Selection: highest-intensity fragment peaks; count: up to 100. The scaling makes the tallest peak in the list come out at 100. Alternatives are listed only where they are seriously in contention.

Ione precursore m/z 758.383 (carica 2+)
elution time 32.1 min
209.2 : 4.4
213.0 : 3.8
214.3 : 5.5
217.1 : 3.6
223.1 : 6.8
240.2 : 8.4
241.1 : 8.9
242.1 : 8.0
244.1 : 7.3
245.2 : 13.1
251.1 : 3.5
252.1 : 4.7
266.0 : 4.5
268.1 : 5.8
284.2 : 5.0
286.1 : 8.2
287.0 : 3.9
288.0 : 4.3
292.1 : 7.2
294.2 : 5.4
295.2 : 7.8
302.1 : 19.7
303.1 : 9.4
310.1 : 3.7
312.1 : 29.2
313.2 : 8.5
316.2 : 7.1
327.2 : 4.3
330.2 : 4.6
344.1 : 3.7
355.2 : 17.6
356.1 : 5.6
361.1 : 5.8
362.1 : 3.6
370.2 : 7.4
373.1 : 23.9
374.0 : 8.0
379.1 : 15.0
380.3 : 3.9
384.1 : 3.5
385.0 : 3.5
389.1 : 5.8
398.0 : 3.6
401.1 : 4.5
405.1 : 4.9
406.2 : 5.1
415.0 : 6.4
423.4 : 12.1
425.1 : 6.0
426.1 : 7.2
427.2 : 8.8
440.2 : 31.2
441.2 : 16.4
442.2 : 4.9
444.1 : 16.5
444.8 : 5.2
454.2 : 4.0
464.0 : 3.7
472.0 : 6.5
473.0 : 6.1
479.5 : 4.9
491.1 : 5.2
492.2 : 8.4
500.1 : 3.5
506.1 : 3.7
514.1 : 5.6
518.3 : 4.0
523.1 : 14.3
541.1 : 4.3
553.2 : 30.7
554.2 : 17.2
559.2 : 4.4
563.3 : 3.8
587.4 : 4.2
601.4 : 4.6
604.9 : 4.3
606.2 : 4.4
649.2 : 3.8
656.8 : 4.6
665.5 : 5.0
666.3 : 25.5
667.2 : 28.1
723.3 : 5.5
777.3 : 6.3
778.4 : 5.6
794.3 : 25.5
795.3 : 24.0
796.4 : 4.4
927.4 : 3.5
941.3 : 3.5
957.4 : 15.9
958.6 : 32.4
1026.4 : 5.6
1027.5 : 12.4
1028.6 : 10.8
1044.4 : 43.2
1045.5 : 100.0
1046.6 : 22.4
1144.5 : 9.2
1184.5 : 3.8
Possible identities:
#1 ADEGVSYQLLQHR 0.99
Monoisotopic mass: 1514.7478 Da; Share of listed intensity explained: 31%; Bond coverage: 8 of 12; Residues whose order the peaks leave open: A1-G4, H12-R13
Fragment matches:
- a3, 288.0
- y2, 312.1
- b4-H2O, 355.2
- b4-H2O 13C, 356.1
- b4, 373.1
- b4 13C, 374.0
- y3, 440.2
- a5, 444.1
- b5-H2O, 454.2
- b5, 472.0
- b6-H2O, 541.1
- y4, 553.2
- b6, 559.2
- y5, 666.3
- y6, 794.3
- y7, 957.4
- y8-H2O, 1026.4
- y8-NH3, 1027.5
- y8, 1044.4

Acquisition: Sampled organism(s): Bacillus subtilis subsp. subtilis NCIB 3610 = ATCC 6051 = DSM 10. Experimental condition: strain: NCIB 3610; material: pellicle biofilm cells; time: 28 h. Digestion enzyme: trypsin. Fragmentation was carried out by HCD. Fragment tolerance: 0.5 m/z.